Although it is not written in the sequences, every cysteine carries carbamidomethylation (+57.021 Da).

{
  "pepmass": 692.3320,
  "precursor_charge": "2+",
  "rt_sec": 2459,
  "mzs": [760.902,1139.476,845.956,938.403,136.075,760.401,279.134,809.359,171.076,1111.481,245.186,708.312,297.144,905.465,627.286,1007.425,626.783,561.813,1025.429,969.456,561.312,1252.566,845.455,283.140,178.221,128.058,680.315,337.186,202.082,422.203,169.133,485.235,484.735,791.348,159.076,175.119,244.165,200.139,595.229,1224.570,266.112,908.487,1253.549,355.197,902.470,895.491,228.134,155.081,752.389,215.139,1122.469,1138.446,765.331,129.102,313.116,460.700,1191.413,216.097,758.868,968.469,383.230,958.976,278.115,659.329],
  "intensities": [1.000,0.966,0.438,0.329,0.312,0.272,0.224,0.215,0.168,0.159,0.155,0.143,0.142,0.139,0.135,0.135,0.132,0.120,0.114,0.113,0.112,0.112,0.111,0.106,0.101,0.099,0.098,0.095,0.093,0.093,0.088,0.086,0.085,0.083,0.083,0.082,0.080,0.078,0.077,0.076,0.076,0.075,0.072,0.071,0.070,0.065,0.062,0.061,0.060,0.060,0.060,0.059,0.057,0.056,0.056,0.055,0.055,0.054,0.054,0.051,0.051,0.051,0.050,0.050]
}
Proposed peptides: {"YRDCLTESNLI": 0.99}
Calculated monoisotopic mass: 1382.6500 Da
Precursor error: -0.4 ppm
Backbone bonds with an ion: 7 of 10
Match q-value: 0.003
Organism: Homo sapiens
Precursor neutral mass: 1382.649 Da
Specificity: one end was not made by the enzyme
Order taken from the database: Y1-C4
Peak labels:
mz,ion
136.075,imm. Y
245.186,y2
460.700,b7-H2O(2+)
595.229,b4
626.783,b10(2+)
627.286,b10(2+) iso1
659.329,y6-NH3
680.315,a5
708.312,b5
791.348,b6-H2O
809.359,b6
938.403,b7
1007.425,b8-H2O
1025.429,b8
1111.481,a9
1139.476,b9
1224.570,a10
1252.566,b10

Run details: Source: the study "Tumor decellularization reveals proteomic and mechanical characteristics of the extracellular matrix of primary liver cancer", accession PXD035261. Taxon: Homo sapiens. Protein digestion was performed with trypsin. Tandem mass spectra were obtained on Orbitrap Fusion Lumos by means of HCD fragmentation.